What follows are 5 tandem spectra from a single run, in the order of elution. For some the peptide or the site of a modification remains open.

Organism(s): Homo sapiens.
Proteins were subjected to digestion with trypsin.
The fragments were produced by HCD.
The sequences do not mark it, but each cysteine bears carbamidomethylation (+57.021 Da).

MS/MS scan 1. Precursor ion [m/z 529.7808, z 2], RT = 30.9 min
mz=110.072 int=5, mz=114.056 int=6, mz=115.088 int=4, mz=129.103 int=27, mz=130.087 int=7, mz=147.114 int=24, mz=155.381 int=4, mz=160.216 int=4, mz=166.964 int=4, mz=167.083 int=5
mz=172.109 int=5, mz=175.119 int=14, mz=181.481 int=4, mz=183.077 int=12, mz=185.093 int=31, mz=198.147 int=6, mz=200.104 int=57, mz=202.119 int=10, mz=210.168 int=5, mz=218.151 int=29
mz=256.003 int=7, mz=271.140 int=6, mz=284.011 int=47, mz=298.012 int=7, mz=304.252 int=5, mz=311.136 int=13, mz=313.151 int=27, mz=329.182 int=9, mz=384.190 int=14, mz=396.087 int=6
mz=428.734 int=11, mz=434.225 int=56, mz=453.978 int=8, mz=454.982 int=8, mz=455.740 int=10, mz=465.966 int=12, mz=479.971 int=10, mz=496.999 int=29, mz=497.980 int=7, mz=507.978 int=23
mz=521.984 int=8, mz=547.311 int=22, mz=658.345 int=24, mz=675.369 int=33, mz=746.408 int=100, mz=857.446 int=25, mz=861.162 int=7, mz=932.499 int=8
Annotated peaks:
y1 +K	147.114
y2 +A	218.151
y4 +SE	434.225
y5 +L	547.311
y6 +Q	675.369
y7 +A	746.408
b1 +(ac)-A	114.056
b2 +A	185.093
b3 +Q	313.151
b4 +A	384.190
y1-H2O	129.103
y1-NH3	130.087
y3-H2O	329.182
y6-NH3	658.345
y8-NH3	857.446
y8-H2O++	428.734
b2-H2O	167.083
internal AQ-CO	172.109
internal AQ	200.104
internal AQA	271.140
Best candidate: (ac)-AAQAQLSEAK [0.99]
PTMs: acetylation on the N-terminus; Mass error: +6.3 ppm; Taxon: Homo sapiens

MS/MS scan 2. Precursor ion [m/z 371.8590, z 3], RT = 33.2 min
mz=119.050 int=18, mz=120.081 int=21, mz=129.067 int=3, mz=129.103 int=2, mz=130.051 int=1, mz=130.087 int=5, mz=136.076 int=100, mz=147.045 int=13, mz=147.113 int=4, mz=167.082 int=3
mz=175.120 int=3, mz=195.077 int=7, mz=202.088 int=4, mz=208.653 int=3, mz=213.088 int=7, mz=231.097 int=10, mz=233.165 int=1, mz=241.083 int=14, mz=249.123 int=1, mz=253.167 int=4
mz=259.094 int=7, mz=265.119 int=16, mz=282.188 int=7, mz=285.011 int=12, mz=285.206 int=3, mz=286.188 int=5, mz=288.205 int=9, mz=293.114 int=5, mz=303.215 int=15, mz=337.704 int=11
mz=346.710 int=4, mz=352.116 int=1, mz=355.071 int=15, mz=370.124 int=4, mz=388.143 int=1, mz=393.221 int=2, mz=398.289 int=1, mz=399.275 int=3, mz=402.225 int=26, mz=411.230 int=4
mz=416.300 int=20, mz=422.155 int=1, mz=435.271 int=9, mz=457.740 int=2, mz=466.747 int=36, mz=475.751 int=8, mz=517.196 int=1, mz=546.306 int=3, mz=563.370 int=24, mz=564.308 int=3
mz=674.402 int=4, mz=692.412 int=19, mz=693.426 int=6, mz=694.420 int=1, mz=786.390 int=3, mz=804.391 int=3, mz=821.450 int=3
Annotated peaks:
y1 +K	147.113
y2 +R	303.215
y3 +L	416.300
y3++	208.653
y4 +F	563.370
y4++	282.188
y5 +E	692.412
y5++	346.710
y6 +E	821.450
y6++	411.230
y7++ +E	475.751
b2 +YE	293.114
b3 +E	422.155
y1-H2O	129.103
y1-NH3	130.087
y2-H2O	285.206
y2-NH3	286.188
y3-H2O	398.289
y3-NH3	399.275
y5-H2O	674.402
y5-H2O++	337.704
y6-H2O++	402.225
y7-H2O++	466.747
a2	265.119
internal EE-CO	231.097
internal EE-H2O	241.083
internal EE	259.094
internal EFLR	546.306
F immonium	120.081
Y immonium	136.076
Best candidate: YEEEFLRK [0.99]
PTMs: none; Mass error: +4.4 ppm; Taxon: Homo sapiens

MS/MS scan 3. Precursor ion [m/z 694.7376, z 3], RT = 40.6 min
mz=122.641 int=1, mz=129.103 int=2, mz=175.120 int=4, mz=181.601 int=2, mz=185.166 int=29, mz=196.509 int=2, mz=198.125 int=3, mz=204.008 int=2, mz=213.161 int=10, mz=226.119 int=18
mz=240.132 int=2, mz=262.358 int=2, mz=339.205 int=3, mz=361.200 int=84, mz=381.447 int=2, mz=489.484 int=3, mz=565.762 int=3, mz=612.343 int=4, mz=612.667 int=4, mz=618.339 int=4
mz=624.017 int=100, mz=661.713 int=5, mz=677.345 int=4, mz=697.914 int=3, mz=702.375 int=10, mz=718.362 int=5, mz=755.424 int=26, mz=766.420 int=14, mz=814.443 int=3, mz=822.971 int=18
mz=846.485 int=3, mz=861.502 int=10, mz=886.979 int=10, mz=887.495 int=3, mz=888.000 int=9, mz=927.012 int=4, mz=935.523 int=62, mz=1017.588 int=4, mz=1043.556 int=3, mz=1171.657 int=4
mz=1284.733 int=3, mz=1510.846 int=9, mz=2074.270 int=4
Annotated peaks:
y1 +R	175.120
y2 +W	361.200
y5 +NKD	718.362
y11++	702.375
y12++ +K	766.420
y13++ +L	822.971
y15++ +PQ	935.523
y15+++	624.017
y16+++ +L	661.713
b2 +VL	213.161
b15++	861.502
y15-NH3++	927.012
a2	185.166
internal PQ-CO	198.125
internal PQ	226.119
internal LPQ	339.205
Best candidate: VLPQLKVTIRTDNKDWR [0.99]
PTMs: none; Mass error: +7.9 ppm; Taxon: Homo sapiens

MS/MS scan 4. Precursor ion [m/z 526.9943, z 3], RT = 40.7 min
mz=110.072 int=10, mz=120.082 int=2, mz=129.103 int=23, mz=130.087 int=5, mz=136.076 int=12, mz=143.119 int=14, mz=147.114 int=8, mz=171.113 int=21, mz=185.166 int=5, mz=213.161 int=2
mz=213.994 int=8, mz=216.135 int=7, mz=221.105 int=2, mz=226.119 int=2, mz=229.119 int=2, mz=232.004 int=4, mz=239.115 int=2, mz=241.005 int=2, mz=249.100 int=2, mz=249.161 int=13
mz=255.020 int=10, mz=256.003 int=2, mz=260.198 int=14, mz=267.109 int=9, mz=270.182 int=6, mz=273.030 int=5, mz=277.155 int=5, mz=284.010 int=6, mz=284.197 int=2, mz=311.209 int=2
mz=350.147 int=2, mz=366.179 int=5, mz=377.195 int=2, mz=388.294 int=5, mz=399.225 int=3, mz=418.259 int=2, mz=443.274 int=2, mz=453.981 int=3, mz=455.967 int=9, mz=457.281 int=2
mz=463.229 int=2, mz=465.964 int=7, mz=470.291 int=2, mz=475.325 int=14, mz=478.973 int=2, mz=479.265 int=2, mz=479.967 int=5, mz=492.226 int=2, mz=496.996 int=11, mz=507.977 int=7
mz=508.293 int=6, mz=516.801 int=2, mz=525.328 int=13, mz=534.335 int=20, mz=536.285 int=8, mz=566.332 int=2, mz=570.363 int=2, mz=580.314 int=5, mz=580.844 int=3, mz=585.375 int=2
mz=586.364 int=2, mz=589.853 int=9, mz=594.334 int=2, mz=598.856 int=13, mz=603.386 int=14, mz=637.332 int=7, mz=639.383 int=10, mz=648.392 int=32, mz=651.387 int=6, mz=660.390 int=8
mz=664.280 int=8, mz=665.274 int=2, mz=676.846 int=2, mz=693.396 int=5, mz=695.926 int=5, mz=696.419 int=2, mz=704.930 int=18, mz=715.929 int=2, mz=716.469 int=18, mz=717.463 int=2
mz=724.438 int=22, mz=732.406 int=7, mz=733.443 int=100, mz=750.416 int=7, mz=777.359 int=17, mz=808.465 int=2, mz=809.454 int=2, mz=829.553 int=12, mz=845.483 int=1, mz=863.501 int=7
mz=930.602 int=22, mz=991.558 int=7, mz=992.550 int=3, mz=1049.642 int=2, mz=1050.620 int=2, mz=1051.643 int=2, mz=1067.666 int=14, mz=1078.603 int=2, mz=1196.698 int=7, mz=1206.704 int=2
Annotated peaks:
y1 +K	147.114
y2 +L	260.198
y3 +K	388.294
y4 +S	475.325
y5 +Q	603.386
y6 +L	716.469
y7 +L	829.553
y8 +T	930.602
y9 +H	1067.666
y9++	534.335
y10 +E	1196.698
y10++	598.856
y11++ +V	648.392
y12++ +I	704.930
y12+++	470.291
y13++ +G	733.443
b2 +IG	171.113
b3 +I	284.197
b7	750.416
b8 +L	863.501
b12++	660.390
y1-H2O	129.103
y1-NH3	130.087
y5-H2O	585.375
y5-NH3	586.364
y9-H2O	1049.642
y9-H2O++	525.328
y10-H2O++	589.853
y11-H2O++	639.383
y12-H2O++	695.926
y12-NH3++	696.419
y13-H2O++	724.438
b7-H2O	732.406
b8-H2O	845.483
b12-H2O++	651.387
a2	143.119
internal IV-CO	185.166
internal IV	213.161
internal SK	216.135
internal HT-H2O	221.105
internal VE	229.119
internal HT	239.115
internal EH-H2O	249.100
internal EH	267.109
internal GIV	270.182
internal VEH	366.179
internal GIVE	399.225
internal LQSK	457.281
internal IVEH	479.265
H immonium	110.072
Best candidate: IGIVEHTLLQSKLK [0.99]
PTMs: none; Mass error: +6.7 ppm; Taxon: Homo sapiens

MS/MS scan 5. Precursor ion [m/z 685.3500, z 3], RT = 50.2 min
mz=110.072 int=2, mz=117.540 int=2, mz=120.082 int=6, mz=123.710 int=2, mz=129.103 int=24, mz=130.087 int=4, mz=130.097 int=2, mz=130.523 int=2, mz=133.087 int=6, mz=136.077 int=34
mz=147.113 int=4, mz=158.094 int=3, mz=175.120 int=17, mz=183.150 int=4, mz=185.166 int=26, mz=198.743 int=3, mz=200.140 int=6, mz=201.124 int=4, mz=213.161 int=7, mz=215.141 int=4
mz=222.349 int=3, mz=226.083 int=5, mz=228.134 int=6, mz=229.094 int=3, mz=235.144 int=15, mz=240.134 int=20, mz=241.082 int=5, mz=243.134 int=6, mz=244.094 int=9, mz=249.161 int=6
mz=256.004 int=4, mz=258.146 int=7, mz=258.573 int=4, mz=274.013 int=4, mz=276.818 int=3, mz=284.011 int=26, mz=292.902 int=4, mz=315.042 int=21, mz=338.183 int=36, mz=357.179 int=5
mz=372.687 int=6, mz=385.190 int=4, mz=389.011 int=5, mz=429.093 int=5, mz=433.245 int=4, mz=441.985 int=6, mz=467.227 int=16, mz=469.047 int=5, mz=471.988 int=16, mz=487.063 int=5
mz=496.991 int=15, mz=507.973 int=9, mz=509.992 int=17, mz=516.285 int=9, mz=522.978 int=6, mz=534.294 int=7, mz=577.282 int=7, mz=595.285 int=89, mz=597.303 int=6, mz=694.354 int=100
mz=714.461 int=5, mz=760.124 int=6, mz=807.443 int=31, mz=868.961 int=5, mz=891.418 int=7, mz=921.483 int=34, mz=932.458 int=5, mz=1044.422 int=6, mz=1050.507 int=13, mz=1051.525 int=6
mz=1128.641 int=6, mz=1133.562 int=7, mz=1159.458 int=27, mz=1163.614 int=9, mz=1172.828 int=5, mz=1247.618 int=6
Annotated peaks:
y1 +R	175.120
y2 +Y	338.183
y3 +E	467.227
y4 +Q	595.285
y5 +V	694.354
y6 +L	807.443
y7 +N	921.483
y9 +LE	1163.614
b2 +EK	258.146
b4 +YI	534.294
b7 +NN(deam)Q	891.418
b9 +LE	1133.562
y1-NH3	158.094
y4-H2O	577.282
b2-H2O	240.134
b4-H2O	516.285
internal LV-CO	185.166
internal IN-CO	200.140
internal LV	213.161
internal LE-CO	215.141
internal IN	228.134
internal LE	243.134
internal N(deam)Q	244.094
internal N(deam)QL	357.179
Y immonium	136.077
Best candidate: EKYINN(deam)QLENLVQEYR [0.40]; or EKYINNQ(deam)LENLVQEYR [0.35]; or EKYIN(deam)NQLENLVQEYR [0.25]
The doubt is over which residue is modified.
Taxon: Homo sapiens